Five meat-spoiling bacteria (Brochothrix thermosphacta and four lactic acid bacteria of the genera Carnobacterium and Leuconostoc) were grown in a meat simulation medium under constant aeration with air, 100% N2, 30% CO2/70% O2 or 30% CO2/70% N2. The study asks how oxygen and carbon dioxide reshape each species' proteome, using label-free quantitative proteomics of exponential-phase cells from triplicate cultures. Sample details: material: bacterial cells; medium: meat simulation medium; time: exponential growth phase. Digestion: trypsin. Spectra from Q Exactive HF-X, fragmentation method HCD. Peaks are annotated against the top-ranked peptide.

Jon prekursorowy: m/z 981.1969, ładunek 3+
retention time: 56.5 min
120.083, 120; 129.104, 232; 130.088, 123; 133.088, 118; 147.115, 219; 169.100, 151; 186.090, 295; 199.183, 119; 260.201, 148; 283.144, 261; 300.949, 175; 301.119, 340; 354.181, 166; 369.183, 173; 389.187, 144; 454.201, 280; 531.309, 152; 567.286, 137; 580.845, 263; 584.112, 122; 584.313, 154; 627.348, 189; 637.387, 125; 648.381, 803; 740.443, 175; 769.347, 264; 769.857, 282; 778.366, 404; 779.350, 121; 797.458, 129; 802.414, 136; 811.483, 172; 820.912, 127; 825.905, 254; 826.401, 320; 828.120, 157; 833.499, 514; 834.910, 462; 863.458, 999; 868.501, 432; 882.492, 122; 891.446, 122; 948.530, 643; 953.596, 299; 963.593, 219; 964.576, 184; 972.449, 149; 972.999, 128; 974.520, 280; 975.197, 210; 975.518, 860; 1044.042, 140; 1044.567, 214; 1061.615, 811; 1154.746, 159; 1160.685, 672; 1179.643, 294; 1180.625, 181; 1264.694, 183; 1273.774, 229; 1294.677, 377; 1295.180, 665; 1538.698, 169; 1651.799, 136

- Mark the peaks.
  147.12 y1+ | 260.20 y2+ | 648.38 y5+ | 833.50 y7+ | 948.53 y8+ | 1061.62 y9+ | 531.31 y9++ | 1160.69 y10+ | 580.85 y10++ | 1273.77 y11+ | 637.39 y11++ | 1179.64 y21++ | 1264.69 y23++ | 186.09 b2+ | 301.12 b3+ | 584.31 b6+ | 778.37 b15++ | 834.91 b16++ | 891.45 b17++ | 129.10 y1-H2O+ | 130.09 y1-NH3+ | 454.20 b5-NH3+ | 567.29 b6-NH3+ | 974.52 b10-H2O+ | 1538.70 b15-NH3+ | 769.86 b15-NH3++ | 825.91 b16-H2O++ | 826.40 b16-NH3++ | 975.20 parent-H2O+++ | 389.19 int. PYQ | 120.08 imm F

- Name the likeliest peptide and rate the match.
  QGDIGIGTLHDFDGELIVIDGKPYQIK, very strong

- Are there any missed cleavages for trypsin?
  No.

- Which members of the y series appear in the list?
  y1, y2, y5, y7, y8, y9, y10, y11, y21 and y23.

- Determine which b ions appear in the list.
  b2, b3, b6, b15, b16 and b17.